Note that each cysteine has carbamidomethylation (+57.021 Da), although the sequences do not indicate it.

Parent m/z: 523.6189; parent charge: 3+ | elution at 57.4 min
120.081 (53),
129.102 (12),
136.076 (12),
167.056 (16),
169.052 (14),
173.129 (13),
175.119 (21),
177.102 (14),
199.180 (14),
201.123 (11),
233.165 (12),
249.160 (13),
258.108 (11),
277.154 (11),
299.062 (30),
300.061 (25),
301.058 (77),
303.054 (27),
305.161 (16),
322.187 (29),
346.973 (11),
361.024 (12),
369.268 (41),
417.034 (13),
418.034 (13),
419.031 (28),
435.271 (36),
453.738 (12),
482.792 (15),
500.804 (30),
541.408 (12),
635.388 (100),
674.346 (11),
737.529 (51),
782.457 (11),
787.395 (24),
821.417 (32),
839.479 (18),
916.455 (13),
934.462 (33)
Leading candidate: TKENLGSGFISLFR
Reliability: 0.90
PTMs: none; Monoisotopic mass: 1567.8358 Da; Mass error: -0.6 ppm; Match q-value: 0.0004; Protein: Signal recognition particle receptor FtsY (ftsY, P10121); Organism: Escherichia coli
Fragment assignments:
| m/z | ion |
|---|---|
| 175.12 | y1+ |
| 322.19 | y2+ |
| 435.27 | y3+ |
| 635.39 | y5+ |
| 782.46 | y6+ |
| 839.48 | y7+ |
| 787.40 | b8+ |
| 934.46 | b9+ |
| 305.16 | y2-NH3+ |
| 916.46 | b9-H2O+ |
| 120.08 | immonium F |

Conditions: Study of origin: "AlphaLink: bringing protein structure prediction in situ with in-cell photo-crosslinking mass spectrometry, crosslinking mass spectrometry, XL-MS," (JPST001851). The biological material was derived from Escherichia coli. Protease used: trypsin. Data were collected on Orbitrap Fusion Lumos.